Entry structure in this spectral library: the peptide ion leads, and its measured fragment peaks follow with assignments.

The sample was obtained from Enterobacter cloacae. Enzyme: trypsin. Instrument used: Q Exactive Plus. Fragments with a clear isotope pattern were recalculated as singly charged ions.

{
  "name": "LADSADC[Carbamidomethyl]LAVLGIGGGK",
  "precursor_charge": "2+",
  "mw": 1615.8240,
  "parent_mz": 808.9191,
  "peak_mz": [129.103, 147.113, 157.134, 185.129, 203.067, 204.135, 254.152, 256.094, 261.157, 274.103, 299.137, 300.156, 318.178, 327.130, 369.178, 387.189, 389.133, 430.234, 431.264, 440.216, 458.222, 460.184, 488.285, 559.258, 573.258, 601.370, 618.262, 642.286, 700.439, 715.276, 733.285, 771.475, 846.373, 884.560, 917.412, 1044.591, 1159.618, 1230.657, 1317.691, 1432.712],
  "height": [8, 4, 30, 37, 12, 9, 4, 16, 14, 18, 4, 31, 84, 12, 9, 13, 10, 5, 19, 7, 6, 12, 100, 6, 9, 90, 5, 4, 60, 6, 13, 90, 4, 44, 7, 43, 75, 28, 20, 23],
  "label": ["y(1)-H2O", "y(1)", "a(2)", "b(2)", "internal-DS", "y(2)", "", "internal-ADS-H2O", "y(3)", "internal-ADS", "", "b(3)", "y(4)", "", "b(4)-H2O", "b(4)", "internal-DSAD", "a(5)", "y(5)", "b(5)-H2O", "b(5)", "internal-ADC[Carbamidomethyl]L", "y(6)", "", "b(6)", "y(7)", "", "", "y(8)", "b(7)-H2O", "b(7)", "y(9)", "b(8)", "y(10)", "b(9)", "y(11)", "y(12)", "y(13)", "y(14)", "y(15)"]
}
Estimated probability: 0.99

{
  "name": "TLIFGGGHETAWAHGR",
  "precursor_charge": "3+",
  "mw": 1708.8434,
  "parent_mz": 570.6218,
  "peak_mz": [120.081, 127.087, 129.103, 130.066, 130.086, 136.076, 143.119, 147.113, 157.134, 159.092, 175.120, 185.092, 187.071, 187.145, 214.120, 215.140, 248.161, 251.103, 301.187, 343.236, 440.236, 597.248, 626.323, 696.320, 697.339, 753.341, 798.401, 824.371, 854.407, 907.410, 927.441, 990.451, 1008.463, 1011.471, 1081.424, 1122.557, 1235.571, 1364.636, 1382.642, 1495.721],
  "height": [23, 11, 27, 11, 10, 29, 10, 17, 10, 14, 26, 15, 9, 100, 15, 53, 12, 17, 12, 20, 11, 13, 10, 17, 13, 27, 32, 25, 9, 16, 18, 28, 26, 9, 10, 12, 44, 11, 85, 45],
  "label": ["Imm-F", "", "", "", "", "", "", "", "", "Imm-W", "y(1)", "", "", "a(2)", "", "b(2)", "", "", "", "", "y(4)", "", "y(5)", "", "", "", "y(7)", "", "", "", "y(8)", "", "", "", "", "", "y(12)", "y(13)-H2O", "y(13)", "y(14)"]
}
Estimated probability: 0.99

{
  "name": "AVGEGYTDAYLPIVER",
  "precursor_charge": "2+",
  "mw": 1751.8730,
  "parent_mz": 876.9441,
  "peak_mz": [129.103, 136.076, 143.118, 159.077, 171.113, 175.120, 187.072, 204.135, 228.135, 244.094, 270.109, 316.114, 317.219, 432.255, 586.322, 595.328, 613.370, 643.344, 651.364, 671.358, 726.454, 742.395, 749.386, 862.475, 889.519, 913.495, 960.557, 973.504, 990.528, 995.384, 1075.581, 1137.596, 1155.406, 1176.630, 1252.626, 1339.709, 1396.713, 1500.734, 1582.774, 1752.905],
  "height": [7, 13, 15, 11, 10, 18, 20, 7, 9, 10, 10, 7, 8, 6, 100, 9, 56, 16, 8, 6, 21, 20, 36, 13, 30, 9, 31, 6, 8, 15, 34, 8, 8, 62, 9, 6, 32, 8, 11, 71],
  "label": ["", "Imm-Y", "a(2)", "internal-GE-CO", "b(2)", "y(1)", "internal-GE", "", "b(3)", "internal-GEG", "", "", "", "", "", "", "y(5)", "", "", "", "y(6)", "", "", "", "y(7)", "", "y(8)", "", "", "", "y(9)", "", "", "y(10)", "", "", "y(12)", "", "y(14)", ""]
}
Estimated probability: 0.99

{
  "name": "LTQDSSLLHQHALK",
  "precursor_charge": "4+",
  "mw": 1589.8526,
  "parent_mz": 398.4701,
  "peak_mz": [110.072, 119.082, 120.081, 129.103, 130.087, 136.076, 142.123, 147.113, 173.129, 175.119, 187.145, 200.140, 201.124, 215.139, 260.197, 266.120, 334.106, 338.184, 468.295, 473.215, 523.809, 524.257, 529.300, 530.303, 567.337, 579.330, 587.306, 593.294, 594.299, 596.362, 649.371, 659.353, 732.407, 777.336, 779.381, 846.496, 959.586, 1248.671, 1359.715, 1399.704],
  "height": [19, 10, 12, 35, 25, 17, 11, 42, 67, 11, 14, 7, 16, 8, 17, 8, 7, 15, 7, 12, 8, 8, 10, 20, 8, 8, 8, 12, 50, 10, 16, 18, 100, 8, 7, 25, 11, 17, 15, 9],
  "label": ["Imm-H", "", "", "y(1)-H2O", "y(1)-NH3", "", "", "y(1)", "", "", "a(2)", "", "", "b(2)", "y(2)", "", "", "", "y(4)", "", "y(9) 2+", "", "", "", "", "y(5)-NH3", "", "", "", "", "", "", "", "", "", "y(7)", "y(8)", "y(11)", "y(12)-NH3", ""]
}
Estimated probability: 0.99

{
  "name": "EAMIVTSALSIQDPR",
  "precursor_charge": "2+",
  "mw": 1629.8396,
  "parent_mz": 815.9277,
  "peak_mz": [120.081, 127.087, 129.102, 136.076, 147.112, 159.091, 167.056, 175.119, 185.166, 187.108, 201.088, 215.140, 225.044, 228.134, 239.096, 272.172, 284.161, 285.010, 299.062, 314.118, 332.128, 355.070, 359.027, 445.213, 531.352, 715.380, 828.459, 899.493, 935.439, 943.525, 986.527, 1044.570, 1058.552, 1087.576, 1120.532, 1162.591, 1186.642, 1216.621, 1233.611, 1380.675],
  "height": [13, 11, 12, 26, 7, 8, 13, 20, 7, 9, 20, 9, 7, 7, 15, 100, 12, 15, 36, 8, 32, 68, 13, 8, 10, 19, 20, 14, 19, 35, 26, 10, 13, 46, 13, 11, 40, 10, 9, 7],
  "label": ["", "", "", "", "", "", "", "y(1)", "", "", "b(2)", "", "", "", "", "y(2)", "", "", "", "b(3)-H2O", "b(3)", "", "", "b(4)", "", "y(6)", "y(7)", "y(8)", "", "", "y(9)", "", "", "y(10)", "", "", "y(11)", "", "", ""]
}
Estimated probability: 0.99

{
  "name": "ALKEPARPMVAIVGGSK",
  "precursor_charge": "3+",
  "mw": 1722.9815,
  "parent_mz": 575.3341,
  "peak_mz": [120.082, 129.103, 130.087, 147.113, 157.134, 173.129, 175.120, 185.129, 185.165, 201.124, 226.119, 234.146, 240.135, 242.188, 291.168, 315.168, 348.189, 353.183, 374.242, 424.258, 442.268, 447.259, 474.267, 560.340, 631.379, 720.334, 736.392, 834.472, 836.483, 958.543, 1150.610, 1164.667, 1264.719, 1282.735, 1393.763, 1411.777, 1522.852, 1539.874, 1652.966, 1724.997],
  "height": [3, 43, 3, 5, 18, 2, 4, 4, 3, 2, 2, 4, 4, 2, 3, 3, 8, 2, 3, 2, 9, 6, 2, 2, 3, 2, 3, 2, 3, 4, 6, 2, 6, 100, 11, 54, 4, 55, 3, 4],
  "label": ["", "y(1)-H2O", "y(1)-NH3", "y(1)", "a(2)", "", "", "b(2)", "", "", "", "y(2)", "", "internal-LK", "y(3)", "", "y(4)", "", "", "b(4)-H2O", "b(4)", "y(5)", "", "y(6)", "y(7)", "", "", "", "", "y(10)", "", "b(11)", "y(13)-H2O", "y(13)", "y(14)-H2O", "y(14)", "y(15)-NH3", "y(15)", "y(16)", ""]
}
Estimated probability: 0.99